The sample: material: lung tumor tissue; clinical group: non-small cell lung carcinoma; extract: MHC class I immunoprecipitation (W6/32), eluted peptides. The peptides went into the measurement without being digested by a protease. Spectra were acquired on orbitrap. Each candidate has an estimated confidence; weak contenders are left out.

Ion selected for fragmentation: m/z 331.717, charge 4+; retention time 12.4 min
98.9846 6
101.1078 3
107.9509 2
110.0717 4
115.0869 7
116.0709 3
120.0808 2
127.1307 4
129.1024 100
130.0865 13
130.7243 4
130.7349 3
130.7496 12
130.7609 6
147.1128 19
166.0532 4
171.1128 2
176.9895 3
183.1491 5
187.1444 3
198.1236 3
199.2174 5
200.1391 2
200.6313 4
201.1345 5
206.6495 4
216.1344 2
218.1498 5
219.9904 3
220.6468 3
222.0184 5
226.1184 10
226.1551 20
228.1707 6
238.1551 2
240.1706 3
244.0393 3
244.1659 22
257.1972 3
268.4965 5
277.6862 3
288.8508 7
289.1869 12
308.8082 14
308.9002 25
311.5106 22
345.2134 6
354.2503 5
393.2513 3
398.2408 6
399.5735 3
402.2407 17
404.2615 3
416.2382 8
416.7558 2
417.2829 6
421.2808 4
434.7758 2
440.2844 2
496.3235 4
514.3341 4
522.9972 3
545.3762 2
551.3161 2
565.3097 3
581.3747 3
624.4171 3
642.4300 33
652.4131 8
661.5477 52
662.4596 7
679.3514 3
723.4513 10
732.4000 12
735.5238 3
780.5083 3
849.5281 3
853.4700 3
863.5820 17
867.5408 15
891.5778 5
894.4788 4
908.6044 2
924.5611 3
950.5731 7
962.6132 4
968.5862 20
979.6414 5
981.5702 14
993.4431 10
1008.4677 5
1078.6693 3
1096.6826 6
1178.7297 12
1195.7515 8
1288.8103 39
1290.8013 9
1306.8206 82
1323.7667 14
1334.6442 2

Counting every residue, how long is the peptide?
Peptide length = 12 residues.

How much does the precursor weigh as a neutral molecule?
That works out to 1322.839 Da: (m/z − 1.00728) × 4.

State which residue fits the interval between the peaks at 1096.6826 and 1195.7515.
The interval measures 99.0689 and matches valine (V), residue mass 99.0684.

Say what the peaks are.
101.1078 -> a1, 129.1024 -> y1-H2O, 130.0865 -> y1-NH3, 147.1128 -> y1, 200.1391 -> y2-H2O, 200.6313 -> y4-NH3 2+, 218.1498 -> y2, 220.6468 -> b4-NH3 2+, 228.1707 -> b2, 277.6862 -> b5 2+, 289.1869 -> y3, 354.2503 -> int PKK, 393.2513 -> b11 3+, 417.2829 -> y4, 440.2844 -> b4-NH3, 496.3235 -> int PKKAA, 545.3762 -> y5, 642.4300 -> y6, 867.5408 -> y8, 950.5731 -> y9-H2O, 968.5862 -> y9, 1078.6693 -> y10-H2O, 1096.6826 -> y10, 1178.7297 -> y11-NH3, 1195.7515 -> y11

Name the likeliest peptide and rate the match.
KVKTPQPKKAAK
P(correct): 0.99
Other candidates: none in contention

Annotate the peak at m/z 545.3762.
m/z 545.3762 is y5: the last 5 residues (KKAAK), charge 1+.

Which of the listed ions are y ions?
y1, y2, y3, y4, y5, y6, y8, y9, y10 and y11.

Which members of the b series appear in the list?
b2, b5 and b11.

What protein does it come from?
Histone H1.3 (H1-3, P16402), residues 177 to 188.